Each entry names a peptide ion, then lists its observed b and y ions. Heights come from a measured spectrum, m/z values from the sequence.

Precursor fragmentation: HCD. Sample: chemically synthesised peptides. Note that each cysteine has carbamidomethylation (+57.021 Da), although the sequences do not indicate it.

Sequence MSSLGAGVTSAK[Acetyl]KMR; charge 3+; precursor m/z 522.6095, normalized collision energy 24
674.37 (100.0) <y(13)^2>
717.89 (100.0) <y(14)^2>
574.32 (89.0) <y(11)^2>
630.86 (31.0) <y(12)^2>
219.08 (25.0) <b(2)>
510.29 (14.0) <y(9)^2>
863.48 (11.0) <y(7)>
545.81 (7.0) <y(10)^2>
762.43 (6.0) <y(6)>
306.11 (5.0) <b(3)>
432.24 (5.0) <y(7)^2>
175.12 (3.0) <y(1)>
306.16 (1.0) <y(2)>

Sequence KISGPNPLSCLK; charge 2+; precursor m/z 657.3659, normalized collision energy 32
1072.55 (100.0) <y(10)>
717.40 (46.0) <y(6)>
985.51 (24.0) <y(9)>
1185.63 (23.0) <y(11)>
507.26 (22.0) <y(4)>
928.49 (18.0) <y(8)>
242.19 (16.0) <b(2)>
147.11 (15.0) <y(1)>
1054.54 (14.0) <b(10)>
420.23 (12.0) <y(3)>
597.34 (11.0) <b(6)>
260.20 (9.0) <y(2)>
329.22 (6.0) <b(3)>
807.47 (6.0) <b(8)>
1167.62 (6.0) <b(11)>
464.75 (5.0) <y(8)^2>
831.44 (4.0) <y(7)>
894.50 (4.0) <b(9)>
347.70 (3.0) <b(7)^2>
386.24 (3.0) <b(4)>
404.24 (3.0) <b(8)^2>
620.34 (3.0) <y(5)>
493.26 (2.0) <y(9)^2>
536.78 (2.0) <y(10)^2>
593.32 (2.0) <y(11)^2>

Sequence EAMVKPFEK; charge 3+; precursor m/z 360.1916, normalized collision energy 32
520.28 (100.0) <y(4)>
648.37 (24.0) <y(5)>
147.11 (23.0) <y(1)>
276.16 (23.0) <y(2)>
423.22 (20.0) <y(3)>
747.44 (8.0) <y(6)>
260.64 (7.0) <y(4)^2>
324.69 (7.0) <y(5)^2>
374.22 (6.0) <y(6)^2>
439.74 (6.0) <y(7)^2>
201.09 (3.0) <b(2)>
475.26 (2.0) <y(8)^2>

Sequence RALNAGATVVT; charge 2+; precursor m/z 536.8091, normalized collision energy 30
854.48 (100.0) <b(9)>
755.42 (50.0) <b(8)>
219.13 (33.0) <y(2)>
378.21 (26.0) <b(8)^2>
120.07 (23.0) <y(1)>
654.37 (18.0) <b(7)>
419.25 (16.0) <y(4)>
953.55 (10.0) <b(10)>
583.33 (7.0) <b(6)>
327.69 (6.0) <b(7)^2>
526.31 (5.0) <b(5)>
292.17 (4.0) <b(6)^2>
427.75 (4.0) <b(9)^2>
341.23 (2.0) <b(3)>
455.27 (2.0) <b(4)>

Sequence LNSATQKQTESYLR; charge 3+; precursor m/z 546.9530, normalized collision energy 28
706.36 (100.0) <y(12)^2>
763.38 (59.0) <y(13)^2>
627.33 (30.0) <y(10)^2>
228.13 (25.0) <b(2)>
538.30 (22.0) <y(4)>
662.85 (20.0) <y(11)^2>
768.39 (18.0) <y(6)>
667.34 (14.0) <y(5)>
896.45 (14.0) <y(7)>
512.77 (8.0) <y(8)^2>
1024.54 (7.0) <y(8)>
315.17 (5.0) <b(3)>
175.12 (4.0) <y(1)>
451.27 (4.0) <y(3)>
576.80 (4.0) <y(9)^2>
288.20 (3.0) <y(2)>
743.40 (2.0) <b(7)>
486.76 (1.0) <b(9)^2>
871.46 (1.0) <b(8)>
1152.60 (1.0) <y(9)>

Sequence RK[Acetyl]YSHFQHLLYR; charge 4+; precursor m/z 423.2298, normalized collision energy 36
451.27 (100.0) <y(3)>
338.18 (50.0) <y(2)>
175.12 (49.0) <y(1)>
357.69 (43.0) <b(5)^2>
564.35 (43.0) <y(4)>
714.37 (32.0) <b(5)>
577.31 (28.0) <b(4)>
327.21 (25.0) <b(2)>
495.25 (22.0) <b(7)^2>
989.50 (19.0) <b(7)>
431.22 (17.0) <b(6)^2>
490.28 (16.0) <b(3)>
701.41 (15.0) <y(5)>
861.44 (15.0) <b(6)>
351.21 (10.0) <y(5)^2>
829.47 (7.0) <y(6)>
976.54 (7.0) <y(7)>
563.78 (5.0) <b(8)^2>
164.11 (2.0) <b(2)^2>
557.30 (2.0) <y(8)^2>

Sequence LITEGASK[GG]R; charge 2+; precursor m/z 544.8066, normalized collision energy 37
862.44 (100.0) <y(7)>
632.35 (59.0) <y(5)>
761.39 (29.0) <y(6)>
175.12 (17.0) <y(1)>
227.18 (16.0) <b(2)>
575.33 (10.0) <y(4)>
504.29 (9.0) <y(3)>
975.52 (7.0) <y(8)>
431.72 (5.0) <y(7)^2>
328.22 (3.0) <b(3)>

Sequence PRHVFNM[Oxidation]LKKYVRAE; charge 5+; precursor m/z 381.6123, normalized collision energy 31
391.22 (100.0) <b(3)>
376.20 (90.0) <b(6)^2>
375.20 (77.0) <y(3)>
474.27 (61.0) <y(4)>
254.16 (56.0) <b(2)>
637.33 (50.0) <y(5)>
490.29 (39.0) <b(4)>
148.06 (25.0) <y(1)>
765.43 (24.0) <y(6)>
447.26 (23.0) <y(7)^2>
196.11 (20.0) <b(3)^2>
319.18 (16.0) <b(5)^2>
449.72 (15.0) <b(7)^2>
245.65 (14.0) <b(4)^2>
634.36 (14.0) <b(10)^2>
472.26 (11.0) <y(11)^3>
383.22 (8.0) <y(6)^2>
503.81 (8.0) <y(8)^2>
219.10 (6.0) <y(2)>
423.23 (6.0) <y(10)^3>
577.32 (5.0) <y(9)^2>
707.88 (5.0) <y(11)^2>
751.40 (5.0) <b(6)>
893.52 (5.0) <y(7)>
336.21 (4.0) <y(8)^3>
505.28 (3.0) <y(12)^3>
477.60 (2.0) <b(11)^3>
570.31 (2.0) <b(9)^2>
1006.60 (2.0) <y(8)>
898.44 (1.0) <b(7)>

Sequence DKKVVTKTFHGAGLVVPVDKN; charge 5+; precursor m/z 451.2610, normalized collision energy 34
286.66 (100.0) <y(5)^2>
572.30 (95.0) <y(5)>
741.92 (75.0) <b(14)^2>
457.26 (74.0) <b(13)^3>
244.13 (61.0) <b(2)>
685.38 (57.0) <b(13)^2>
376.18 (40.0) <y(3)>
261.16 (26.0) <y(2)>
133.06 (25.0) <y(1)>
475.25 (25.0) <y(4)>
372.22 (24.0) <b(3)>
471.29 (22.0) <b(4)>
494.95 (19.0) <b(14)^3>
450.78 (16.0) <b(8)^2>
791.46 (13.0) <b(15)^2>
438.25 (11.0) <b(12)^3>
570.36 (10.0) <b(5)>
451.58 (8.0) <y(13)^3>
414.57 (7.0) <b(11)^3>
671.41 (7.0) <b(6)>
592.84 (6.0) <b(10)^2>
656.87 (6.0) <b(12)^2>
676.87 (6.0) <y(13)^2>
442.27 (5.0) <y(8)^2>
593.35 (4.0) <b(17)^3>
621.35 (4.0) <b(11)^2>
395.56 (2.0) <b(10)^3>
527.96 (2.0) <y(15)^3>
400.26 (1.0) <b(7)^2>
524.31 (1.0) <b(9)^2>